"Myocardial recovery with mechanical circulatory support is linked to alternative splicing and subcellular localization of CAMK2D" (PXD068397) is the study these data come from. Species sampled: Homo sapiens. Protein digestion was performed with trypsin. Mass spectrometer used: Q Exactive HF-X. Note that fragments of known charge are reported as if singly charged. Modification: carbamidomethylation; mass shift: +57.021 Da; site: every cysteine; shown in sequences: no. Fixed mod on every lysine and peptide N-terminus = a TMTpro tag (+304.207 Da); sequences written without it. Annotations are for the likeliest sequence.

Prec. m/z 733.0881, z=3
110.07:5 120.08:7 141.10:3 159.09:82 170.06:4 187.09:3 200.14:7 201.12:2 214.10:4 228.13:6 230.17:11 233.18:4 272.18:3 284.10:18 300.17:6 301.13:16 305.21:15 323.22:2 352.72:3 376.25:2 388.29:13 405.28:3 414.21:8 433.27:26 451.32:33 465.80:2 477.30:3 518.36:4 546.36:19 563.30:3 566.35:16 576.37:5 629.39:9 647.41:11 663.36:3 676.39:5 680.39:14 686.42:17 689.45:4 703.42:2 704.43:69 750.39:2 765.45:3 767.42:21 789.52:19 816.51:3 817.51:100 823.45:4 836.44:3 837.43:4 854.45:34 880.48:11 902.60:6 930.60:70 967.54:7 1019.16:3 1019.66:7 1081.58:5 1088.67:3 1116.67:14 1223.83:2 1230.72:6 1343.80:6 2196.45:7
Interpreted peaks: 451.32 y1, 566.35 y2, 680.39 y3, 767.42 y4, 854.45 y5, 967.54 y6, 1081.58 y7, 433.27 b1, 546.36 b2, 647.41 b3, 704.43 b4, 817.51 b5, 930.60 b6, 1116.67 b7, 1230.72 b8, 1343.80 b9, 663.36 y3-NH3, 750.39 y4-NH3, 836.44 y5-H2O, 837.43 y5-NH3, 629.39 b3-H2O, 686.42 b4-H2O, 405.28 a1, 518.36 a2, 789.52 a5, 902.60 a6, 1088.67 a7, 200.14 int NL-CO, 201.12 int LS, 228.13 int NL, 272.18 int LW-CO, 300.17 int LW, 301.13 int WN, 414.21 int LWN, 159.09 imm W, 305.21 intact tag
Best match: QITGLLWNLSSNDK, probability 0.99
Molecular formula: C86[13C]14H163N21[15N]4O29
Intensity explained: 82%
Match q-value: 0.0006
Protein match: Isoform 1 of Plakophilin-2 (PKP2, Q99959-2)
Taxon: Homo sapiens